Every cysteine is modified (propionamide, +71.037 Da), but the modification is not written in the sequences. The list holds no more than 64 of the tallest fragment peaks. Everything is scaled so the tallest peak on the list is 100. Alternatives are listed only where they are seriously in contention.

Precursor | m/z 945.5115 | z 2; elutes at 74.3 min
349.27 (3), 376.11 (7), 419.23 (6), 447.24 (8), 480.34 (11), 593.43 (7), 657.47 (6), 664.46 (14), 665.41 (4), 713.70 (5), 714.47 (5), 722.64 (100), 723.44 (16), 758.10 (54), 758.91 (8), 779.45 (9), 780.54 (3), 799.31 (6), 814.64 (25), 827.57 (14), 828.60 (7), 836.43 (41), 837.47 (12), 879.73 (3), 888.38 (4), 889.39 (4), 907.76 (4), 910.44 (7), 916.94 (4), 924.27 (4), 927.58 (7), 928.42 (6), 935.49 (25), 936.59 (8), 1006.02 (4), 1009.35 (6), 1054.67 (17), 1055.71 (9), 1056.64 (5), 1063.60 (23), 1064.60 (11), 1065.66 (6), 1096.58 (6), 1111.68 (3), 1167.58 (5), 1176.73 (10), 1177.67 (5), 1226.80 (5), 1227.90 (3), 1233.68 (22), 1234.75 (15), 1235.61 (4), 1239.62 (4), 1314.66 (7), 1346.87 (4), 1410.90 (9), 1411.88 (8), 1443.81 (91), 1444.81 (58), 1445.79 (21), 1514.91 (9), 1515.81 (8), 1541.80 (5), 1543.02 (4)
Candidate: YVLAPLGLQVGDAIMSSR
ID confidence: 99%
PTMs: none; Monoisotopic mass: 1889.0081 Da; Precursor mass error: +0.2 ppm; Intensity explained: 80%; Bond coverage: 14 of 17; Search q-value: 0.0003; Precursor neutral mass: 1889.008 Da
Interpreted peaks: y3+ 349.27 | y4+ 480.34 | y5+ 593.43 | y6+ 664.46 | y7+ 779.45 | y8+ 836.43 | y9+ 935.49 | y10+ 1063.60 | y11+ 1176.73 | y12+ 1233.68 | y13+ 1346.87 | y14+ 1443.81 | y14++ 722.64 | y15+ 1514.91 | y15++ 758.10 | y16++ 814.64 | b4+ 447.24 | b6+ 657.47 | b7+ 714.47 | b8+ 827.57 | b10+ 1054.67 | b11+ 1111.68 | b12+ 1226.80 | b14+ 1410.90 | b15+ 1541.80 | a4+ 419.23 | y6+ isotope 665.41 | y7+ isotope 780.54 | b8+ isotope 828.60 | y8+ isotope 837.47 | b10+ isotope 1055.71 | y10+ isotope 1064.60 | y11+ isotope 1177.67 | b12+ isotope 1227.90 | y12+ isotope 1234.75 | b14+ isotope 1411.88 | y14+ isotope 1444.81 | y15+ isotope 1515.81

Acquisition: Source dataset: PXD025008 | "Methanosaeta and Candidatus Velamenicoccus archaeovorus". Conditions of this sample: run type: fraction series; organism: Methanosaeta and Candidatus Velamenicoccus archaeovorus (enrichment culture); material: cells; medium: methanogenic medium with limonene as carbon source; extract: 10 000 S pellet (10kS cells); fraction: gel slice 10. Digestion protease: trypsin. The instrument was LTQ Orbitrap Velos, and the fragmentation method was CID. Fragments were measured at unit resolution, so match them within 0.5 m/z.